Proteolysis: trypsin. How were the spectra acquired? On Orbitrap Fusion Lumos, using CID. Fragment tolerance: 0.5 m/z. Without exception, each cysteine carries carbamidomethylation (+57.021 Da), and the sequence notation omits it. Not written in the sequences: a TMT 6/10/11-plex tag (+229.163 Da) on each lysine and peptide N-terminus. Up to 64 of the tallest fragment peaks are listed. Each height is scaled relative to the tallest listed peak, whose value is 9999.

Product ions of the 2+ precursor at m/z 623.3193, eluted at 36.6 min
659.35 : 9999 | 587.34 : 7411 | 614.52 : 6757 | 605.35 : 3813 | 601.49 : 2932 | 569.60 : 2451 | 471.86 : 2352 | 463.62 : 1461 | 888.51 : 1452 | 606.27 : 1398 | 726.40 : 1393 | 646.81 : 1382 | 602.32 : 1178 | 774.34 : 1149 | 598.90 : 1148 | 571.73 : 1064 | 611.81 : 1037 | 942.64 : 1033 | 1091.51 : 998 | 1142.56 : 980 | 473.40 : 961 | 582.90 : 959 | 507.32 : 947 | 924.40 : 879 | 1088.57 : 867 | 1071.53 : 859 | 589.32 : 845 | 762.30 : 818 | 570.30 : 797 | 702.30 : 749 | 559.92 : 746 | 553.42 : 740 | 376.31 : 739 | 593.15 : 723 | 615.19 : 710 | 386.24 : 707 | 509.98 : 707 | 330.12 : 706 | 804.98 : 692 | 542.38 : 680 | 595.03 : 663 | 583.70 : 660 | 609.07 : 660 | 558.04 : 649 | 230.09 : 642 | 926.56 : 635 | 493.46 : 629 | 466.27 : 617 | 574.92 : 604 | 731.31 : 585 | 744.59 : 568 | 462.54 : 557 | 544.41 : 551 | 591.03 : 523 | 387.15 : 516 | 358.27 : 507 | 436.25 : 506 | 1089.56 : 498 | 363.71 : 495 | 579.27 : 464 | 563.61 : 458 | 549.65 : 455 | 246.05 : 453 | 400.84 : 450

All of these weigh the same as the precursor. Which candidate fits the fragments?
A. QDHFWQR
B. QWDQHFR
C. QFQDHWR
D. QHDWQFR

The answer is B. Matches among the b and y ions: 6 for A, 9 for B, 3 for C and 6 for D.

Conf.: 0.95
Fragment ions: {"a1": 330.12, "b1": 358.27, "b2": 544.41, "y4-NH3": 570.30, "y4": 587.34, "p-H2O++": 614.52, "b3": 659.35, "y5": 702.30, "y6": 888.51, "b5": 924.40, "b6": 1071.53}